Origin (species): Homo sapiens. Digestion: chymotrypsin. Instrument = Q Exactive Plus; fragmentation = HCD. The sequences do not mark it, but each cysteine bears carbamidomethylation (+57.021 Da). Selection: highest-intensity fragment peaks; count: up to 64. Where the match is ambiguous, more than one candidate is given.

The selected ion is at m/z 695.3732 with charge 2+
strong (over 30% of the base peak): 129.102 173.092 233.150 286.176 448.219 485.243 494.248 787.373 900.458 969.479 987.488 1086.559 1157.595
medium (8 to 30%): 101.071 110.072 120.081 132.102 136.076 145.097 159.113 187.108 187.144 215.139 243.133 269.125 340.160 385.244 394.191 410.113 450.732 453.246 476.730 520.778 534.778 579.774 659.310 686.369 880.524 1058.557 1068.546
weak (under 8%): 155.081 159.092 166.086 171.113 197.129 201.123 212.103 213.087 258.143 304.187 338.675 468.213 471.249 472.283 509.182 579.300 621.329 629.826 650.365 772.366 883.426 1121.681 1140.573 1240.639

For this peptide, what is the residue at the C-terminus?
L/I, that is, leucine or isoleucine.

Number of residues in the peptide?
It has 13 residues.

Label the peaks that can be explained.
{"imm. Q": 101.071, "imm. F": 120.081, "y1": 132.102, "int(AT-28)": 145.097, "int(AT-18)": 155.081, "int(SV-28)": 159.113, "int(VA)": 171.113, "int(AT)": 173.092, "int(SV)": 187.108, "int(LS)": 201.123, "int(PN)": 212.103, "int(DP)": 213.087, "y2-18": 215.139, "y2": 233.150, "int(SVA)": 258.143, "y3-18": 286.176, "y3": 304.187, "int(PNQ)": 340.160, "y4-18": 385.244, "b7^2+": 394.191, "b4": 448.219, "b8^2+": 450.732, "int(PNQL)": 453.246, "b9-18^2+": 485.243, "b9^2+": 494.248, "b10-18^2+": 534.778, "b11^2+": 579.300, "b12^2+": 629.826, "b6": 659.310, "prec-18^2+": 686.369, "b7": 787.373, "b8-17": 883.426, "b8": 900.458, "b9-18": 969.479, "b9": 987.488, "a10": 1058.557, "b10-18": 1068.546, "b10": 1086.559, "b11-17": 1140.573, "b11": 1157.595, "b12-18": 1240.639}

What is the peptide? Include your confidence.
KGFDPNQLSVATL
Estimated probability: 99%
Alternatives: none

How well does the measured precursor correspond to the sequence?
A theoretical m/z of 695.3723 puts the error at +1.3 ppm.